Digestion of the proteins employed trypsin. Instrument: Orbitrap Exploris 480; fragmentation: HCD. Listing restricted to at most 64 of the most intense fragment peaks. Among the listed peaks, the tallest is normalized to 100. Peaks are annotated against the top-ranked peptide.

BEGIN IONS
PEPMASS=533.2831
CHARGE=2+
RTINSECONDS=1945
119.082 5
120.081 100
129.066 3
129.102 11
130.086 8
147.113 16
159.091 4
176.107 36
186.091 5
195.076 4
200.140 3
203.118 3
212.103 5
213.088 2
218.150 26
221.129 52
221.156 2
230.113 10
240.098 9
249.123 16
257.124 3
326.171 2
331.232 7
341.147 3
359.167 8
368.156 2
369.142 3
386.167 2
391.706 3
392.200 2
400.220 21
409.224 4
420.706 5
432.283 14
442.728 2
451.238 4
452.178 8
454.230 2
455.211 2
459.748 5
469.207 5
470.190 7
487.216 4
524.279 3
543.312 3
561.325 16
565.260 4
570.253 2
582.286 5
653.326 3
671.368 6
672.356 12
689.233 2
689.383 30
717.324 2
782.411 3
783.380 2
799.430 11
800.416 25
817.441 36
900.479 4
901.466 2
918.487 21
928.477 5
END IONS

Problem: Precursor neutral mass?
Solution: 1064.552 Da, found by subtracting 1.00728 from the m/z and multiplying the difference by 2.

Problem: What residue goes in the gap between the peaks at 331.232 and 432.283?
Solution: The residue matching the gap of 101.051 is threonine (T), residue mass 101.048.

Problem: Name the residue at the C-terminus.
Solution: Residue: lysine (K).

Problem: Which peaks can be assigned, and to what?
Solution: y1 +K = 147.113, y2 +A = 218.150, y3 +I = 331.232, y4 +T = 432.283, y5 +E = 561.325, y6 +Q = 689.383, y7 +Q = 817.441, y7++ = 409.224, y8 +T = 918.487, y8++ = 459.748, b2 +FT = 249.123, y1-H2O = 129.102, y1-NH3 = 130.086, y2-H2O = 200.140, y5-H2O = 543.312, y6-H2O = 671.368, y6-NH3 = 672.356, y7-H2O = 799.430, y7-NH3 = 800.416, y7-H2O++ = 400.220, y8-H2O = 900.479, y8-NH3 = 901.466, y8-NH3++ = 451.238, b6-H2O = 717.324, a2 = 221.129, precursor-H2O++ = 524.279, int(TQ-H2O) = 212.103, int(TQ) = 230.113, int(QQ) = 257.124, int(QQE-H2O) = 368.156, int(QQE) = 386.167, int(TQQE) = 487.216, imm. F = 120.081

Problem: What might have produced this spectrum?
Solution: FTQQETIAK 99%

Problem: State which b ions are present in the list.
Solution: b2.

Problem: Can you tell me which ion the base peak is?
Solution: The ion imm. F accounts for m/z 120.081: the immonium ion of phenylalanine.

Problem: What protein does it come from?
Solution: Glycine--tRNA ligase (RvY_09572-1, A0A1D1VBZ8, Ramazzottius varieornatus), residues 731 to 739.